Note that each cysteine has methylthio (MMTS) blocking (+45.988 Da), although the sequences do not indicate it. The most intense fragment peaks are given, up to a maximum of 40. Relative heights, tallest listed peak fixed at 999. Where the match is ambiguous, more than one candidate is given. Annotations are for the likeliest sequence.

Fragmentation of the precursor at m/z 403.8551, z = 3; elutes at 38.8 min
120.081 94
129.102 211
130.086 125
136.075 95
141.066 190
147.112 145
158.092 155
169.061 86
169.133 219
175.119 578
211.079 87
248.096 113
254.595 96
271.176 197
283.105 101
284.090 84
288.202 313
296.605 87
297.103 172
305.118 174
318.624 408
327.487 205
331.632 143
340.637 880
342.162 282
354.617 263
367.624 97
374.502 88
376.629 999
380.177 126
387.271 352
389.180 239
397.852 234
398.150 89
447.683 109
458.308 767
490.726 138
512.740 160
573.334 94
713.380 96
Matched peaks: {"a2": 158.09, "b2-NH3": 169.06, "y1": 175.12, "y2-NH3": 271.18, "y2": 288.20, "y9+++": 342.16, "y10+++": 380.18, "y3": 387.27, "prec-H2O+++": 397.85, "y4": 458.31, "y9++": 512.74}
Proposed peptide: ANPQSTDAVLR, carrying a calcium ion in place of two protons (+37.947 Da) at an undetermined site
Assignment confidence: very likely, 90%
Precursor neutral mass: 1208.543 Da

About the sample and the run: organism=Marchantia polymorpha. Protein cleavage by trypsin. Spectra were recorded on Orbitrap Exploris 480 using HCD fragmentation.